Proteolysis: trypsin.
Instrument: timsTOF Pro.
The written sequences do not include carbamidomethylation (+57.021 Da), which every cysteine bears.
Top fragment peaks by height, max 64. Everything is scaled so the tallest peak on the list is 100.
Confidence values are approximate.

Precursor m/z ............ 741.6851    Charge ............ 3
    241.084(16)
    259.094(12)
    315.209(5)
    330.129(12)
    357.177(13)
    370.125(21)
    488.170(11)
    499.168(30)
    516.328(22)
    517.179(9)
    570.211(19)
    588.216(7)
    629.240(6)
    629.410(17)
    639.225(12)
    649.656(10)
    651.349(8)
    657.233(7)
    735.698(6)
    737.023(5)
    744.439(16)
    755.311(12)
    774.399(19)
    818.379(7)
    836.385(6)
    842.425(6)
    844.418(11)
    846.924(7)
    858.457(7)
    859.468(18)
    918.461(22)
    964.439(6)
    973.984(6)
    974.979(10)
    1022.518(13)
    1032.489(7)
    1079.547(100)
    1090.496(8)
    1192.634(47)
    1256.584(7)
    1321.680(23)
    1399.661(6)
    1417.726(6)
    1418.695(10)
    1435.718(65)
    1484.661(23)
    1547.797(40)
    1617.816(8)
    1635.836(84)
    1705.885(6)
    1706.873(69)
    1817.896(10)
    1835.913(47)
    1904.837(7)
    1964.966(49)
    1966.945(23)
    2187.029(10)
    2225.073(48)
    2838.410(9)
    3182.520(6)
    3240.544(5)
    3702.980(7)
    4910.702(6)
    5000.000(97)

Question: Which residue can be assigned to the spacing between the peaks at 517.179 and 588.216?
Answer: The gap amounts to 71.037; the matching residue is alanine (A) at residue mass 71.037.

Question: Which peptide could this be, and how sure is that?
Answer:
* EEEEASLNEIGYDDIGGVRK 0.99

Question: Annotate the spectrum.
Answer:
241.084,b2-H2O
259.094,b2
315.209,y6^2
330.129,EEA internal
357.177,LNE internal
370.125,b3-H2O
499.168,b4-H2O
516.328,y5
517.179,b4
570.211,b5-H2O
588.216,b5
629.410,y6
657.233,b6-H2O
744.439,y7
859.468,y8
918.461,y17^2
973.984,y18-H2O^2
1022.518,y9
1079.547,y10
1192.634,y11
1321.680,y12
1417.726,y13-H2O
1418.695,y13-NH3
1435.718,y13
1617.816,y15-H2O
1635.836,y15
1706.873,y16
1817.896,y17-H2O
1835.913,y17
1964.966,y18